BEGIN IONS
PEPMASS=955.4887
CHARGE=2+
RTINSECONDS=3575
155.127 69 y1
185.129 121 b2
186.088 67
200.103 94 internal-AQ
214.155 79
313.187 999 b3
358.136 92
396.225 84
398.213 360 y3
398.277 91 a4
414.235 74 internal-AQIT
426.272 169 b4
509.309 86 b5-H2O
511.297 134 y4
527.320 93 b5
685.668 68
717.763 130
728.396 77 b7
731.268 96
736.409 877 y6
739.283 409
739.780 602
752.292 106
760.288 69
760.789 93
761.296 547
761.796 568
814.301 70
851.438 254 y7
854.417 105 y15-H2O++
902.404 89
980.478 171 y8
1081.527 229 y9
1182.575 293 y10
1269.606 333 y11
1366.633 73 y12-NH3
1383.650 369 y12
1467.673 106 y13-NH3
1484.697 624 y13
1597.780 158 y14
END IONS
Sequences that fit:
1) IAQITNSTTEDPQINEK[Label:13C(6)15N(2)]: almost certain, 99%
PTMs: a heavy SILAC label on K17
Molecular formula: C73[13C]6H132N20[15N]2O32
Calculated monoisotopic mass: 1908.9520 Da
Bonds covered: 13 of 16
Protein match: Protein lingerer (lig, Q86S05)
Residues: 72-88
Organism: Drosophila melanogaster
Precursor neutral mass: 1908.963 Da

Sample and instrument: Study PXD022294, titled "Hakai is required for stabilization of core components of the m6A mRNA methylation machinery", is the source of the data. Derived from Drosophila melanogaster. Peptides were generated by digestion with trypsin. The instrument was Q Exactive Plus, and the fragmentation method was HCD.